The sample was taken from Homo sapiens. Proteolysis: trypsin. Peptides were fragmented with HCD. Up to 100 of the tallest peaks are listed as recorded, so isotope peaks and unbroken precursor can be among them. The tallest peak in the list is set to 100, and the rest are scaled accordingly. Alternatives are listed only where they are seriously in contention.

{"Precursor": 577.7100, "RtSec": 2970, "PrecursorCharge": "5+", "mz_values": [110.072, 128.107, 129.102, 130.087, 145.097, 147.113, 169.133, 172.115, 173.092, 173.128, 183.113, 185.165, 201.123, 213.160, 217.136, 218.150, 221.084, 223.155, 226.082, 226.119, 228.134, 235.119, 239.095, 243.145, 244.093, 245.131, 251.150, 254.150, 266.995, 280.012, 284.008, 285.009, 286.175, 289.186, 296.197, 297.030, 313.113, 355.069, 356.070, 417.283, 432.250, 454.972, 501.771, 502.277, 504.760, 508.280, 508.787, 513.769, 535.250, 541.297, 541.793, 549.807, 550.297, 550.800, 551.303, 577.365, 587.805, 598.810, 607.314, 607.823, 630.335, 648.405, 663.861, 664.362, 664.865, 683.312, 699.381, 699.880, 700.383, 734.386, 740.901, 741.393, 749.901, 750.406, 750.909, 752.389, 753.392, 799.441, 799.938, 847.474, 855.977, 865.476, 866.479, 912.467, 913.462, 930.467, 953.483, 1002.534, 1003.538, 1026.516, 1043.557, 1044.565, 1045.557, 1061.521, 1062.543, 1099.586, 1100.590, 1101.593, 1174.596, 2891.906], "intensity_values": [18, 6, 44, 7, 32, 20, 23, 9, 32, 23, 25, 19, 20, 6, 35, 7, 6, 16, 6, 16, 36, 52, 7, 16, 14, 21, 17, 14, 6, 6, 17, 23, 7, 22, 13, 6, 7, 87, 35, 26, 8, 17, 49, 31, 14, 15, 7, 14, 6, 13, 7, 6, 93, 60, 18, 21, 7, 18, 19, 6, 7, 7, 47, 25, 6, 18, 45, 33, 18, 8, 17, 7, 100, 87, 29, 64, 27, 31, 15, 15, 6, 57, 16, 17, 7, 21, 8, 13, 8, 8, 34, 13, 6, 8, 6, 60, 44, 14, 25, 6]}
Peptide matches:
* INKLMNESLMLVTALNPHIGYDKAAK, 90%
Elemental formula: C128H214N34O37S2; Mass error: -7.4 ppm; Backbone bonds with an ion: 17 of 25; Source protein: Fumarate hydratase, mitochondrial (FH, P07954); Precursor neutral mass: 2883.514 Da
Matched peaks:
147.113: y1
218.150: y2
289.186: y3
145.097: y3²⁺
417.283: y4
752.389: y7
865.476: y8
1002.534: y9
501.771: y9²⁺
1099.586: y10
550.297: y10²⁺
607.314: y11²⁺
663.861: y12²⁺
699.381: y13²⁺
749.901: y14²⁺
799.441: y15²⁺
855.977: y16²⁺
228.134: b2
930.467: b8
1043.557: b9
1174.596: b10
587.805: b10²⁺
129.102: y1-H2O
130.087: y1-NH3
201.123: y2-NH3
734.386: y7-H2O
847.474: y8-H2O
541.297: y10-H2O²⁺
598.810: y11-NH3²⁺
740.901: y14-H2O²⁺
741.393: y14-NH3²⁺
912.467: b8-H2O
513.769: b9-NH3²⁺
173.092: int TA
185.165: int LV-CO
213.160: int LV
217.136: int LM-CO
223.155: int HI-CO
226.082: int NE-H2O
235.119: int PH
243.145: int NK
244.093: int NE
245.131: int LM
251.150: int HI
286.175: int TAL
683.312: int PHIGYD
110.072: imm H
502.277: y9²⁺+i
550.800: y10²⁺+i
551.303: y10²⁺+2i
664.362: y12²⁺+i
664.865: y12²⁺+2i
699.880: y13²⁺+i
700.383: y13²⁺+2i
750.406: y14²⁺+i
750.909: y14²⁺+2i
753.392: y7+i
799.938: y15²⁺+i
866.479: y8+i
913.462: b8-H2O+i
1003.538: y9+i
1044.565: b9+i
1100.590: y10+i
1101.593: y10+2i